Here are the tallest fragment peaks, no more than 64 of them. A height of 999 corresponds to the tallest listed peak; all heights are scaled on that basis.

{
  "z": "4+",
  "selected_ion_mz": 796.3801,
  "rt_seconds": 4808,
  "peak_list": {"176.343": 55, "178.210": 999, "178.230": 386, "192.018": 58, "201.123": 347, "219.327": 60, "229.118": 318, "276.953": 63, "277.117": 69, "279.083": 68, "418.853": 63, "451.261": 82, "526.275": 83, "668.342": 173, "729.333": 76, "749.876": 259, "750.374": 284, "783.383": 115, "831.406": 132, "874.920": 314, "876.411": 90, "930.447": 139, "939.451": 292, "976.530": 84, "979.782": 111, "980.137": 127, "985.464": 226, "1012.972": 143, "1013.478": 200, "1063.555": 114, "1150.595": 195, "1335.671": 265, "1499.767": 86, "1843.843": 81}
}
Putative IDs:
1. VEPWK(gg)EQFFESYYGQSSGLSLEDSKK - highly likely, 90%
Modified residues: a diglycine remnant of ubiquitin on K5; Chemical formula: C144H208N34O48; Share of listed intensity explained: 61%; Bond coverage: 10 of 25; Protein match: Putative Polycomb group protein ASXL2 (ASXL2, Q76L83); Organism: Homo sapiens; Precursor neutral mass: 3181.491 Da; Order taken from the database: V1-E2, P3-F8, G14-Q15, G18-K26
Assignments: 201.123 (a2); 229.118 (b2); 277.117 (int(FE)); 526.275 (int(PWK(gg))); 668.342 (y13++); 749.876 (y14++); 750.374 (y14++ isotope); 783.383 (int(PWK(gg)EQ)); 831.406 (y15++); 874.920 (y16++); 930.447 (y17-H2O++); 939.451 (y17++); 976.530 (y9); 985.464 (y24+++); 1012.972 (y18++); 1013.478 (y18++ isotope); 1063.555 (y10); 1150.595 (y11); 1335.671 (y13)

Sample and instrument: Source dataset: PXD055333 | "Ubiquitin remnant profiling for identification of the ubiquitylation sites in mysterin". Organism(s): Homo sapiens. Recorded for this sample: strain: HEK293T; material: cells; extract: K-ε-GG ubiquitin remnant peptide enrichment. Enzymatic digestion was performed using trypsin. The peptide ions were fragmented by HCD; the mass spectrometer was Orbitrap Fusion Lumos.